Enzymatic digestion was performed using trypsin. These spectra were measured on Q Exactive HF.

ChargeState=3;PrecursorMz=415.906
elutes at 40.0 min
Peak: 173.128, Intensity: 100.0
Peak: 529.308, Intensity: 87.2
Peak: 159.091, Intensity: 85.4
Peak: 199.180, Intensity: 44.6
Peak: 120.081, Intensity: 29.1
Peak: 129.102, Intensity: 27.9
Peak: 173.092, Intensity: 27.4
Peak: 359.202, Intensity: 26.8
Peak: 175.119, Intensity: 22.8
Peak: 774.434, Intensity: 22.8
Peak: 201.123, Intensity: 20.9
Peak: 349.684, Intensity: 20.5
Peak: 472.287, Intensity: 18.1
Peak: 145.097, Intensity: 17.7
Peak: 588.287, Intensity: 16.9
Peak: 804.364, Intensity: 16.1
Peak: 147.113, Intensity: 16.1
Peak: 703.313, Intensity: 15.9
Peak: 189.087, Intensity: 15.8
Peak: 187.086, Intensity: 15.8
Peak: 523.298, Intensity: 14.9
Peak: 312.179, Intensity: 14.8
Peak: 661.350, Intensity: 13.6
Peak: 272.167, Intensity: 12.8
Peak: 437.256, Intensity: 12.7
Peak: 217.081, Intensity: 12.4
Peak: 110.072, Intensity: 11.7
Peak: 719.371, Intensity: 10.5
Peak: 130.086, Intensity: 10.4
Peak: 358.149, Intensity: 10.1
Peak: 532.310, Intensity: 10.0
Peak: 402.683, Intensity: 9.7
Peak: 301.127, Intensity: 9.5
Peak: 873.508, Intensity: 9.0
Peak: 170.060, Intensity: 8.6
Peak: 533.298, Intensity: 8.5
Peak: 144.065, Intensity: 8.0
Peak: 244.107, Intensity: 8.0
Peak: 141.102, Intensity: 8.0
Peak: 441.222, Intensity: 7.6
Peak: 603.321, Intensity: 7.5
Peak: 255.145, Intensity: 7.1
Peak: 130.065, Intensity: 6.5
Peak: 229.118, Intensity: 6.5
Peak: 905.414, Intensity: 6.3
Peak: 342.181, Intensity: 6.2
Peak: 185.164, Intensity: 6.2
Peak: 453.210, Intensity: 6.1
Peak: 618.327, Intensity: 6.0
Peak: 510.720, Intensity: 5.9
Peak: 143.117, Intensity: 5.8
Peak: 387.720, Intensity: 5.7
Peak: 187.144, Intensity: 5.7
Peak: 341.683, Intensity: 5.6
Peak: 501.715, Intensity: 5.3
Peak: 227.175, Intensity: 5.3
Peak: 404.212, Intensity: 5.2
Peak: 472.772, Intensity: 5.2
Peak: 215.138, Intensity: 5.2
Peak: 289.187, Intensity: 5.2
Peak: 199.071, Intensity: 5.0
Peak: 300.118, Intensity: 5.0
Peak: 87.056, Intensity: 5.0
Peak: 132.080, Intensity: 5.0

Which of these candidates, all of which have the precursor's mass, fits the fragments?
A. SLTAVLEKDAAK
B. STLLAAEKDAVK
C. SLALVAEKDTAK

A (SLTAVLEKDAAK). Matched b and y fragment ions: 13 for A, 4 for B and 3 for C.

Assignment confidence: 99%
Assignments:
129.102  y1-H2O
130.086  y1-NH3
145.097  y3 2+
147.113  y1
173.128  a2
201.123  b2
289.187  y3
387.720  y7 2+
404.212  y4
437.256  y8 2+
472.772  y9 2+
523.298  y10 2+
532.310  y5
661.350  y6
774.434  y7
873.508  y8
Probable co-eluting peptide: LIDTTDFEHR, charge 3, m/z 416.21; its peaks: y1 175.119, b2 227.175, y2 312.179, y3 441.222, y4 588.287, y5 703.313, y6 804.364, y7 905.414